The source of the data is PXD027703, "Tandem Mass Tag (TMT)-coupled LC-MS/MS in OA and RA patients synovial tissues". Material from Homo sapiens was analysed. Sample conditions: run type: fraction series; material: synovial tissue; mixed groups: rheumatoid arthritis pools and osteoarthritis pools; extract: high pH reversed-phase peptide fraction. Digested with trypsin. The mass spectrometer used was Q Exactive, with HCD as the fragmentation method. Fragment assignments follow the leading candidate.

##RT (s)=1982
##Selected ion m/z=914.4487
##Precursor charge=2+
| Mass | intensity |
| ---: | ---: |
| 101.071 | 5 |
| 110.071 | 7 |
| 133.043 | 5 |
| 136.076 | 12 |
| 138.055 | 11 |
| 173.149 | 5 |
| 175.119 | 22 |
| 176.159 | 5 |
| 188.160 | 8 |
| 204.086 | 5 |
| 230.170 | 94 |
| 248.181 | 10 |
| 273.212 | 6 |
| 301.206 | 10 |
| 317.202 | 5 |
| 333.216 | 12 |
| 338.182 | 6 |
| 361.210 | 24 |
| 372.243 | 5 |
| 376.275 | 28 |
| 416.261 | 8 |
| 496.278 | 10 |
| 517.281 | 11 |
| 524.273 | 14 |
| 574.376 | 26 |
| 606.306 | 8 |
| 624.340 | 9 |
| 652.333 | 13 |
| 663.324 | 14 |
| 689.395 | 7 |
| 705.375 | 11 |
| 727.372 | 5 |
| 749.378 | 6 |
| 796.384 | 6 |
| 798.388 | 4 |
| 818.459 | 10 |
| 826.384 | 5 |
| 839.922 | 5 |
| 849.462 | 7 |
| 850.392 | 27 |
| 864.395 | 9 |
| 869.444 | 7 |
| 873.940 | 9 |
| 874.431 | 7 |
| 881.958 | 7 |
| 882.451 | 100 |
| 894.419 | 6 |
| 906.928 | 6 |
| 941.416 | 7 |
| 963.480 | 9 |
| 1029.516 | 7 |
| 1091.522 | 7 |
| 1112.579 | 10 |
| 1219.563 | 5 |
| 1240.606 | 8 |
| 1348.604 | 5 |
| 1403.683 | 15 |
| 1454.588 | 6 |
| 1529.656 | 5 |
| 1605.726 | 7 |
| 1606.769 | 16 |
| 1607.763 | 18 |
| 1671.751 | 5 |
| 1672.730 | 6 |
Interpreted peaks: y1 +R (175.119); y3 +LQ (416.261); b1 +(tmt)-M (361.210); b2 +Y (524.273); b3 +Q (652.333); y11-CH4SO (1403.683); b5-CH4SO (850.392); b6-CH4SO (963.480); a1 (333.216); a2 (496.278); a3 (624.340); precursor-CH4SO(2+) (882.451); Q immonium (101.071); Y immonium (136.076); intact tag (230.170)
Ranked matches:
  (tmt)-MYQM(ox)DIQQELQR, confident, 99%
PTMs: a TMT 6/10/11-plex tag on the N-terminus and oxidation on M4 | Chemical formula: C74[13C]4H127N20[15N]O25S2 | Monoisotopic mass: 1826.8858 Da | Mass error: -1.6 ppm | Intensity explained: 48% | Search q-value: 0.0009 | Protein match: Apolipoprotein B-100 (APOB, P04114) | Precursor neutral mass: 1826.883 Da | Residues the ladder does not order: M4-E9, L10-Q11